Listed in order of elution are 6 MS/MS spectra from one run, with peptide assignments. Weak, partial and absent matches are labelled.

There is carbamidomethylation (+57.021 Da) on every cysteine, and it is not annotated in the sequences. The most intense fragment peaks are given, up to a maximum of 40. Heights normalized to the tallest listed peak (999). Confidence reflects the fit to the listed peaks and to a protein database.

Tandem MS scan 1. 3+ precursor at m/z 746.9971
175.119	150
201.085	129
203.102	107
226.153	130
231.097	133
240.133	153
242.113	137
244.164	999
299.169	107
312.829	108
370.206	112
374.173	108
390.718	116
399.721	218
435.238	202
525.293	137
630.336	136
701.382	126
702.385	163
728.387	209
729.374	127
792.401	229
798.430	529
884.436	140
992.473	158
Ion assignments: 244.164: y2, 630.336: y5, 701.382: y6, 798.430: y7, 399.721: y7^2+, 435.238: y8^2+, 792.401: y15^2+, 226.153: y2-H2O, 390.718: y7-H2O^2+, 242.113: b3-H2O, 201.085: int AE, 240.133: int APA
Shortlist:
1. ASTDNS[Phospho]PSSKAEDAPAKEEPK	0.70
2. AS[Phospho]TDNSPSSKAEDAPAKEEPK	0.10
3. AST[Phospho]DNSPSSKAEDAPAKEEPK	0.05
The peaks do not settle the modification site.

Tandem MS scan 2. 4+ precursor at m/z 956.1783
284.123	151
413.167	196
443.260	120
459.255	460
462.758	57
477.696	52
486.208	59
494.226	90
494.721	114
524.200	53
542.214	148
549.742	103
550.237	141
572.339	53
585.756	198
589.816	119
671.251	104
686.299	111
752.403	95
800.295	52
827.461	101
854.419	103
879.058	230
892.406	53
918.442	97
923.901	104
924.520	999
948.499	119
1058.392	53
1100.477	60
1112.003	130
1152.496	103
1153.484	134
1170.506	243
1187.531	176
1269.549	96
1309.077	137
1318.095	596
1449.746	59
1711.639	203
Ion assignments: 459.255: y4, 572.339: y5, 827.461: y8, 924.520: y9, 462.758: y9^2+, 918.442: y17^2+, 1112.003: y20^2+, 1269.549: y23^2+, 1318.095: y24^2+, 879.058: y24^3+, 494.721: b9^2+, 1187.531: b11, 1309.077: y24-H2O^2+, 686.299: b6-NH3, 486.208: b9-NH3^2+, 549.742: b10-H2O^2+, 550.237: b10-NH3^2+, 1170.506: b11-NH3, 585.756: b11-NH3^2+, 284.123: int PGE, 413.167: int PGEE, 671.251: int PGEEEE
Shortlist:
1. QESKTEGNNQAPGEEEEEEEEATNTHPPASLPSQK	0.90

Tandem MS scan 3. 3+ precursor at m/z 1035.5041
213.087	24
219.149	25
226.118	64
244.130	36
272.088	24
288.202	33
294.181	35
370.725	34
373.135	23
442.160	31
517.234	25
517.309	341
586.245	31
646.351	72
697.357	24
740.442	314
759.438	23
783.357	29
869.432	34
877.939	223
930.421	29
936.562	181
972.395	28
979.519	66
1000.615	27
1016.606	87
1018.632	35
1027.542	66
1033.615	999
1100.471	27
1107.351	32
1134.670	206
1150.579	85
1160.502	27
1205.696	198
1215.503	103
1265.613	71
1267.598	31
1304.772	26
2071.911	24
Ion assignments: 740.442: y6, 370.725: y6^2+, 936.562: y8, 1033.615: y9, 517.309: y9^2+, 1134.670: y10, 1205.696: y11, 1304.772: y12, 972.395: b9, 1100.471: b10, 1215.503: b11, 2071.911: b20, 1016.606: y9-NH3, 272.088: b3-H2O, 373.135: b4-H2O, 213.087: int DP, 226.118: int PQ, 244.130: int KD, 294.181: int PPV, 586.245: int PSSGQE
Shortlist:
1. DSSTSYTETKDPSSGQEVATPPVPQLQVR	0.90

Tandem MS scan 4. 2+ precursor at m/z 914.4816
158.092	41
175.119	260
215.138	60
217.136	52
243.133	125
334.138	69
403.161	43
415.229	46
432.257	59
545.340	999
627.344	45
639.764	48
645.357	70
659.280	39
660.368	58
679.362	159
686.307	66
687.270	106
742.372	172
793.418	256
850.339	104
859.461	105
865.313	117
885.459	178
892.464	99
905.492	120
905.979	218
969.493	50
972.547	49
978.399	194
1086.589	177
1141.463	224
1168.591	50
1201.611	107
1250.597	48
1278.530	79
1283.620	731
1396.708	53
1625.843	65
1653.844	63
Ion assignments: 175.119: y1, 432.257: y4, 545.340: y5, 660.368: y6, 859.461: y8, 972.547: y9, 1086.589: y10, 1201.611: y11, 679.362: y12^2+, 793.418: y14^2+, 243.133: b2, 627.344: b5, 742.372: b6, 969.493: b8, 1168.591: b10, 1283.620: b11, 1396.708: b12, 1653.844: b15, 158.092: y1-NH3, 415.229: y4-NH3, 215.138: a2, 1625.843: a15
Shortlist:
1. LEVERDNLAQDLGTVR	0.99

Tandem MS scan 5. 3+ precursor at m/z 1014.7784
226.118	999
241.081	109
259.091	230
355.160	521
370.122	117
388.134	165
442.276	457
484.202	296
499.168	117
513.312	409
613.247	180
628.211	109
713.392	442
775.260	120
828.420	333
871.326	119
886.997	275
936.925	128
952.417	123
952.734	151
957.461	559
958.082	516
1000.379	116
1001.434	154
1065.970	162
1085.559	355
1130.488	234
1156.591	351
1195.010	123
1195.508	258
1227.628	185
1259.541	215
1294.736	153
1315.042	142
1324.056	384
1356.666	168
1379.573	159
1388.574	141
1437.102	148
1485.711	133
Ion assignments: 442.276: y4, 513.312: y5, 713.392: y7, 828.420: y8, 957.461: y9, 1085.559: y10, 1156.591: y11, 1227.628: y12, 1356.666: y13, 1485.711: y14, 936.925: y17^2+, 1001.434: y18^2+, 1065.970: y19^2+, 1130.488: y20^2+, 1195.010: y21^2+, 1259.541: y22^2+, 1324.056: y23^2+, 1315.042: y23-H2O^2+, 1379.573: y24-NH3^2+, 226.118: int PQ, 241.081: int EE-H2O, 259.091: int EE, 355.160: int PQE, 370.122: int EEE-H2O, 388.134: int EEE, 484.202: int PQEE, 613.247: int PQEEE, 1195.508: y21^2+ M+1
Shortlist:
1. GLPQEEEEEEEEEEEAAKEDAEAPGIR	0.99

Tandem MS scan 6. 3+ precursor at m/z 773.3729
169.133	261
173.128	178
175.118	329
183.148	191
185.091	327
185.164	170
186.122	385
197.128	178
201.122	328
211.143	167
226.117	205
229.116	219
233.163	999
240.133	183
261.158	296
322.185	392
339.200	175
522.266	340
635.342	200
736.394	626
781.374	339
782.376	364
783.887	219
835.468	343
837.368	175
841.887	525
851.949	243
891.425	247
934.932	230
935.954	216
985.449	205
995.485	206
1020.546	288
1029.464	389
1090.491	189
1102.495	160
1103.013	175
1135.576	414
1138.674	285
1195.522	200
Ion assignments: 175.118: y1, 322.185: y2, 226.117: y3^2+, 522.266: y4, 635.342: y5, 736.394: y6, 835.468: y7, 1020.546: y9, 1135.576: y10, 783.887: y14^2+, 1029.464: y18^2+, 261.158: b2, 233.163: a2, 173.128: int VT-CO, 201.122: int VT, 229.116: int LD
Shortlist:
1. FLDNFDSSEKDGQVTLAEFR	0.99

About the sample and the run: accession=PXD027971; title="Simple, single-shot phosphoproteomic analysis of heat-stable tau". Organisms in this study: Macaca mulatta and Rattus norvegicus. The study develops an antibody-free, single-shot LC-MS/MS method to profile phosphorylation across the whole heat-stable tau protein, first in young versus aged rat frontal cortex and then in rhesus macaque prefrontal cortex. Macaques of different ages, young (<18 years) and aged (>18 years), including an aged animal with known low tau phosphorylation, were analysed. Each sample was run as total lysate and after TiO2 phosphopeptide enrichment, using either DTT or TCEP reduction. Heat-stable (boiled, high salt, beta-mercaptoethanol) brain lysate; DTT or TCEP reduction, iodoacetamide alkylation, trypsin digestion, C18 desalting; total or TiO2-enriched phosphopeptides; nanoAcquity C18 140 min gradient, Q Exactive Plus, top-20 DDA HCD. Experimental condition: material: dorsolateral prefrontal cortex; time: 28.6 years of age; age group: aged; extract: heat-stable fraction, total lysate (unenriched). Proteolysis: trypsin.